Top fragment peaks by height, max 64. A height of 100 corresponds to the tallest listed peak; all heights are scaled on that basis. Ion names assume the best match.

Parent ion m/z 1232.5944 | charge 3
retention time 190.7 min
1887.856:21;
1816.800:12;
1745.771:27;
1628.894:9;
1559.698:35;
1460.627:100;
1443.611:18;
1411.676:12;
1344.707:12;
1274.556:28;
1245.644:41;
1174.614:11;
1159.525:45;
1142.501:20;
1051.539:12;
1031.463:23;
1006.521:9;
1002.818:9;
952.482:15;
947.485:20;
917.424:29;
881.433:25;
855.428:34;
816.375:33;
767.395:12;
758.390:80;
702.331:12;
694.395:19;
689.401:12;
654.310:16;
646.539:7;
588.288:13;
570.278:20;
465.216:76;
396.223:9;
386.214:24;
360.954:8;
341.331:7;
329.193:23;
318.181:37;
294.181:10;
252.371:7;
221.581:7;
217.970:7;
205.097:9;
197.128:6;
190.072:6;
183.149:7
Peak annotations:
197.128 internal-PV
205.097 b2+
294.181 internal-PPV
318.181 b3+
329.193 y3+
386.214 y4+
396.223 internal-PLNA
465.216 b4+
588.288 y5+
654.310 internal-PLNAEE
694.395 b7-CH4SO+
702.331 y6+
758.390 b7+
816.375 y8+
917.424 y9+
1031.463 y10+
1142.501 y11-NH3+
1159.525 y11+
1274.556 y12+
1443.611 y13-NH3+
1460.627 y13+
1559.698 y14+
1745.771 y15+
1816.800 y16+
1887.856 y17+
Candidates:
1. FGLM[Oxidation]PPVPLNAEELNAVAAWVWDQNTGGNW[Oxidation]GPGR | highly likely, 90%
PTMs: oxidation on M4 and oxidation on W30; Elemental formula: C167H243N45O49S; Precursor mass error: -0.4 ppm; Share of listed intensity explained: 70%; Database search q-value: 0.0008; Protein match: C-type cytochrome, putative (CT2026, Q8KAX5); Taxon: Chlorobaculum tepidum; Measured neutral mass: 3694.761 Da

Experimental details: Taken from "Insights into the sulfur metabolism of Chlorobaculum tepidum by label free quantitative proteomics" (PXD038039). Sample origin: Chlorobaculum tepidum TLS. Recorded for this sample: material: whole cell lysate; time: 40 hours post incubation. The proteins underwent trypsin digestion. MS2 fragmentation method: HCD.